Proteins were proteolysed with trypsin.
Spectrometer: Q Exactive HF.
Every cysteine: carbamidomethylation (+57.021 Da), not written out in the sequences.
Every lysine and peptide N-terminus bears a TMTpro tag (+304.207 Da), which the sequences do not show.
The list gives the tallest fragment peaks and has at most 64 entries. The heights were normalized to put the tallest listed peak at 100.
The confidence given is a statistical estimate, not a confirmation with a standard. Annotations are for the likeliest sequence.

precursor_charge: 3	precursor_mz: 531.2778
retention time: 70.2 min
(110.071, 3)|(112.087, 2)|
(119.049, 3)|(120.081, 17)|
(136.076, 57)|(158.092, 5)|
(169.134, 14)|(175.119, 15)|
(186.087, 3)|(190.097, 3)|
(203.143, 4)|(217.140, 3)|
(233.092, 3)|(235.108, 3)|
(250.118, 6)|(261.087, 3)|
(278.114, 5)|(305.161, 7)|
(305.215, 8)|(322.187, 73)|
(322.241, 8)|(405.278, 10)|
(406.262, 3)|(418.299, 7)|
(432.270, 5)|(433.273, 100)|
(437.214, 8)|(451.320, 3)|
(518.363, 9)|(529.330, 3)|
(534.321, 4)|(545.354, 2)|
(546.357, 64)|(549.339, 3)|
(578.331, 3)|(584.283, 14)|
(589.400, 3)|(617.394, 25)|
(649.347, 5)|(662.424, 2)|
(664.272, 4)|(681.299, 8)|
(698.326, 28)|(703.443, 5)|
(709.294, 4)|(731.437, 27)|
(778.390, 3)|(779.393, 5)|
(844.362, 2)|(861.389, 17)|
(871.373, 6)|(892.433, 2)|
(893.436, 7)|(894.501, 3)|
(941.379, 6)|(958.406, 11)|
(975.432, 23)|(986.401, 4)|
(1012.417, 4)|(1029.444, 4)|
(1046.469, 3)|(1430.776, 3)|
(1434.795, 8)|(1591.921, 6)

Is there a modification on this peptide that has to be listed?
Modifications to report: none.

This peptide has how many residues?
10 residues in total.

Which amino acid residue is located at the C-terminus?
R (arginine).

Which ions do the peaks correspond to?
175.119 is y_1 +R, 322.187 is y_2 +F, 437.214 is y_3 +D, 584.283 is y_4 +F, 698.326 is y_5 +N, 861.389 is y_6 +Y, 975.432 is y_7 +N, 1046.469 is y_8 +A, 433.273 is b_1 +Q, 546.357 is b_2 +L, 617.394 is b_3 +A, 731.437 is b_4 +N, 894.501 is b_5 +Y, 158.092 is y_1-NH3, 305.161 is y_2-NH3, 681.299 is y_5-NH3, 844.362 is y_6-NH3, 958.406 is y_7-NH3, 1029.444 is y_8-NH3, 529.330 is b_2-NH3, 405.278 is a_1, 518.363 is a_2, 589.400 is a_3, 703.443 is a_4, 186.087 is internal AN, 250.118 is internal NY-CO, 278.114 is internal NY, 112.087 is immonium R-NH3, 120.081 is immonium F, 136.076 is immonium Y, 305.215 is tag ion

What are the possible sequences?
QLANYNFDFR
Estimated probability: 99%
Other possibilities: none found

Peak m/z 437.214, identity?
The identity of the m/z 437.214 peak is y_3: the last 3 residues (DFR), charge 1+.

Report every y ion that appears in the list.
y1, y2, y3, y4, y5, y6, y7 and y8.